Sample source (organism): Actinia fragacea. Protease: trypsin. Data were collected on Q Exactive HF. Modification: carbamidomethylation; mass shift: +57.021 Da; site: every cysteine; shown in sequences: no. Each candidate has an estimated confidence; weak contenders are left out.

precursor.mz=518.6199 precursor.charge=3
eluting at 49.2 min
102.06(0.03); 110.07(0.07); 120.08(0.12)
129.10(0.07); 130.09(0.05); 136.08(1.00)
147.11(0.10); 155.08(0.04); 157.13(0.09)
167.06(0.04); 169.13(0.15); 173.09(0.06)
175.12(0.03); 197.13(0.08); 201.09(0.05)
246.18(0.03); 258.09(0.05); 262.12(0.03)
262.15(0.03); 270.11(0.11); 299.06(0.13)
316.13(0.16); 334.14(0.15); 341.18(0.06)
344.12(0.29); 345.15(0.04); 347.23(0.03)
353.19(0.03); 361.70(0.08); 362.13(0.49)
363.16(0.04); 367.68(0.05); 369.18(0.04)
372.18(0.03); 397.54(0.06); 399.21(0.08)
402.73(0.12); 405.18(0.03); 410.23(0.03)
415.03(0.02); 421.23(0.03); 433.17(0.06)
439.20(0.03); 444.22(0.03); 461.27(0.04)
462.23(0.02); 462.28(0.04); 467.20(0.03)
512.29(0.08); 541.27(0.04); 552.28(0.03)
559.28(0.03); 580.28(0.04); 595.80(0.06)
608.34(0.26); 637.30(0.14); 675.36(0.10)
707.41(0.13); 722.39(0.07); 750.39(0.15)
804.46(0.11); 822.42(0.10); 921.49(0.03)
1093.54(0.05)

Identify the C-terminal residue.
The residue is lysine (K).

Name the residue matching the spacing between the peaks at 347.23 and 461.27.
With a residue mass of 114.04, asparagine (N) matches the gap of 114.04.

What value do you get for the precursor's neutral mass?
The calculation (m/z − 1.00728) × 3 returns 1552.838 Da.

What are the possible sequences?
GGNTHLGLPVFNTVK
ID confidence: 99%
Not ruled out: none in contention

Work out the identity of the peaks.
| m/z | ion |
|---|---|
| 147.11 | y1 |
| 246.18 | y2 |
| 347.23 | y3 |
| 461.27 | y4 |
| 608.34 | y5 |
| 707.41 | y6 |
| 804.46 | y7 |
| 402.73 | y7(2+) |
| 467.20 | b5 |
| 580.28 | b6 |
| 637.30 | b7 |
| 750.39 | b8 |
| 129.10 | y1-18 |
| 130.09 | y1-17 |
| 595.80 | b12-17(2+) |
| 439.20 | a5 |
| 552.28 | a6 |
| 722.39 | a8 |
| 345.15 | int FNT-18 |
| 363.16 | int FNT |
| 462.23 | int VFNT |
| 559.28 | int PVFNT |
| 110.07 | immonium H |
| 120.08 | immonium F |

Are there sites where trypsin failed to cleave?
Missed sites: 0.